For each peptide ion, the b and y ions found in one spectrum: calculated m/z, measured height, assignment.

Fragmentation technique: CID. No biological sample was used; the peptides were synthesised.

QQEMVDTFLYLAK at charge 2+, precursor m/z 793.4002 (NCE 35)
331.234 111 y3+
494.297 259 y4+
600.820 111 y10++
607.381 148 y5+
754.450 185 y6+
855.497 185 y7+
970.524 999 y8+
1069.593 481 y9+
1200.633 111 y10+
1329.676 111 y11+

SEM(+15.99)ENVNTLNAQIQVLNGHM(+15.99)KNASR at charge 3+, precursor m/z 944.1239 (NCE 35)
364.117 10 b3+
447.231 20 y4+
493.160 30 b4+
572.288 40 y10++
575.326 10 y5+
607.203 30 b5+
621.822 20 y11++
685.852 50 y12++
706.271 170 b6+
722.361 10 y6+
742.394 80 y13++
806.423 60 y14++
820.314 20 b7+
841.941 60 y15++
859.420 80 y7+
898.963 140 y16++
916.442 140 y8+
921.362 90 b8+
955.505 80 y17++
1006.029 220 y18++
1030.485 40 y9+
1034.446 40 b9+
1055.005 160 b19++
1063.050 999 y19++
1112.584 260 y20++
1128.523 10 b20++
1143.569 20 y10+
1148.489 20 b10+
1169.606 170 y21++
1192.570 10 b21++
1219.526 10 b11+
1234.127 110 y22++
1249.592 10 b22++
1307.645 30 y23++
1328.626 20 b24++
1370.696 10 y12+
1483.780 60 y13+

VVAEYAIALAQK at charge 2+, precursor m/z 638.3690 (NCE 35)
199.144 110 b2+
270.181 90 b3+
275.171 100 y2+
322.211 10 y6++
346.208 579 y3+
357.729 30 y7++
399.224 180 b4+
439.261 30 y8++
459.293 999 y4+
503.782 50 y9++
530.330 669 y5+
539.301 220 y10++
562.287 390 b5+
588.835 180 y11++
643.414 340 y6+
714.451 569 y7+
746.408 529 b7+
817.445 819 b8+
877.514 569 y8+
930.529 669 b9+
1001.567 270 b10+
1006.557 250 y9+
1077.594 889 y10+
1129.625 170 b11+
1176.662 20 y11+

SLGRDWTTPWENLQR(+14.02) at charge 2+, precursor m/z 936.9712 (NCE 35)
414.246 160 b4+
430.277 60 y3+
478.751 20 y7++
529.273 769 b5+
544.320 440 y4+
665.315 20 b11++
673.363 80 y5+
715.352 110 b6+
722.336 30 b12++
730.352 10 y11++
778.878 50 b13++
808.402 30 y12++
816.400 110 b7+
836.913 190 y13++
842.908 40 b14++
859.442 60 y6+
893.455 130 y14++
917.448 500 b8+
956.495 759 y7+
1014.500 30 b9+
1057.542 330 y8+
1158.590 230 y9+
1200.580 130 b10+
1329.622 529 b11+
1344.670 999 y10+
1443.665 130 b12+
1459.696 230 y11+
1556.749 150 b13+
1684.808 310 b14+

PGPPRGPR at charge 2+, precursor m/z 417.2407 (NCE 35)
155.081 141 b2+
175.119 239 y1+
243.151 22 y4++
252.134 33 b3+
253.148 22 b5++
272.172 76 y2+
281.658 11 b6++
291.677 22 y5++
329.193 250 y3+
330.185 43 b7++
340.204 999 y6++
349.187 33 b4+
368.714 619 y7++
485.294 43 y4+
505.288 109 b5+
562.310 65 b6+
582.347 109 y5+
659.362 119 b7+
679.400 43 y6+
736.421 54 y7+

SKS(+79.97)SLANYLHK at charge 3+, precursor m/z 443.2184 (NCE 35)
147.113 140 y1+
199.132 110 y3++
216.134 170 b2+
235.586 10 b4++
280.663 80 y4++
284.172 200 y2+
292.128 20 b5++
327.647 100 b6++
337.685 240 y5++
373.203 330 y6++
383.133 30 b3+
384.668 120 b7++
397.256 340 y3+
429.745 50 y7++
466.200 60 b8++
470.165 40 b4+
473.261 140 y8++
522.742 20 b9++
556.760 420 y9++
560.319 360 y4+
583.249 210 b5+
591.271 170 b10++
620.808 30 y10++
654.286 60 b6+
674.362 999 y5+
745.399 140 y6+
768.329 80 b7+
931.392 20 b8+

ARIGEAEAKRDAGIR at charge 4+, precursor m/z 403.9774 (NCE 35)
173.116 70 y3++
175.119 40 y1+
228.146 40 b2+
264.150 20 b5++
272.500 20 y7+++
288.203 20 y2+
296.179 649 y8+++
299.669 50 b6++
339.193 20 y9+++
341.230 30 b3+
344.198 90 y6++
345.224 50 y3+
361.540 30 b10+++
362.872 999 y10+++
364.190 20 b7++
398.251 20 b4+
408.246 50 y7++
416.262 130 y4+
424.893 20 y12+++
442.569 20 b13+++
443.764 519 y8++
462.588 60 y13+++
480.264 60 b14+++
508.286 370 y9++
514.622 90 y14+++
527.294 420 b5+
531.289 30 y5+
541.807 20 b10++
543.804 210 y10++
598.331 120 b6+
599.320 50 b11++
608.326 20 y11++
636.836 30 y12++
727.373 110 b7+